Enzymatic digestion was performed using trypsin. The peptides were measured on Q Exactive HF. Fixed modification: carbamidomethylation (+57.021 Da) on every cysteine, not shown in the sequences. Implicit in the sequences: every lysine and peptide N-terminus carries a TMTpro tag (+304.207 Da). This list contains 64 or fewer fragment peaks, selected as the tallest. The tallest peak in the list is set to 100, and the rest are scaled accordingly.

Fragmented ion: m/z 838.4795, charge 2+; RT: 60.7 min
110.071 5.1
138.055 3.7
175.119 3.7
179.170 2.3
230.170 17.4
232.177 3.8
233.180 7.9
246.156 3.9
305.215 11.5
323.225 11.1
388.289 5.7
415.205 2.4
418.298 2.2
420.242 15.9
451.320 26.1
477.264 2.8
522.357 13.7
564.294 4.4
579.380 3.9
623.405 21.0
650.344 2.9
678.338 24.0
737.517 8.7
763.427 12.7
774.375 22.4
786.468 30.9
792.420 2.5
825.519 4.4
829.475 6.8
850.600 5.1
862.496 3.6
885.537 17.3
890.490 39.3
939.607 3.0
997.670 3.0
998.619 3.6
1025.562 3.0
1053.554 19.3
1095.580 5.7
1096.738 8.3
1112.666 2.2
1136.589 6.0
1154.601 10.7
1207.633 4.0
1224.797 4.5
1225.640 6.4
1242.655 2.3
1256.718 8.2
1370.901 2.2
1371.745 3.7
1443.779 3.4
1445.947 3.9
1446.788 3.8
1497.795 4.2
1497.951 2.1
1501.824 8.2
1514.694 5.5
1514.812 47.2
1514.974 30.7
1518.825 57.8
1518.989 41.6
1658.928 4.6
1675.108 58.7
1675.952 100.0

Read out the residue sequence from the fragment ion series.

The neutral mass is 1674.944 Da for the 2+ precursor at m/z 838.4795.

From a start of water plus a proton (19.018), the y ions read from the C-terminal end:
y1 451.320: +432.302 = K(+304.21)
y2 522.357: +71.037 = A
y3 623.405: +101.048 = T
y4 786.468: +163.063 = Y
y5 885.537: +99.069 = V
y6 998.619: +113.082 = L/I
y7 1112.666: +114.047 = N
y9 1256.718: +144.052 = possibly G + S (order not shown)
The last y ion falls 419.23 short of MH+, which corresponds to D with the terminal +304.21

From a start of one proton (1.007), the b ions read from the N-terminal end:
b1 420.242: +419.235 = D with the terminal +304.21
b2 477.264: +57.022 = G
b3 564.294: +87.030 = S
b4 678.338: +114.044 = N
b6 890.490: +212.152 = possibly L/I + V (order not shown)
b7 1053.554: +163.064 = Y
b8 1154.601: +101.047 = T
b9 1225.640: +71.039 = A
Beyond the last b ion, up to the whole peptide (MH+, less water): 432.30 = K(+304.21)

Match = DGSNIVYTAK, mass (calc.) = 1674.944 Da. Note that the steps do not separate L from I.

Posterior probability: 99%
Matched peaks:
y1	451.320
y2	522.357
y3	623.405
y4	786.468
y5	885.537
y6	998.619
y7	1112.666
y9	1256.718
b1	420.242
b2	477.264
b3	564.294
b4	678.338
b6	890.490
b7	1053.554
b8	1154.601
b9	1225.640
b8-H2O	1136.589
b9-H2O	1207.633
a4	650.344
a6	862.496
a7	1025.562
p-H2O^2+	829.475
p	1675.952
whole tag	305.215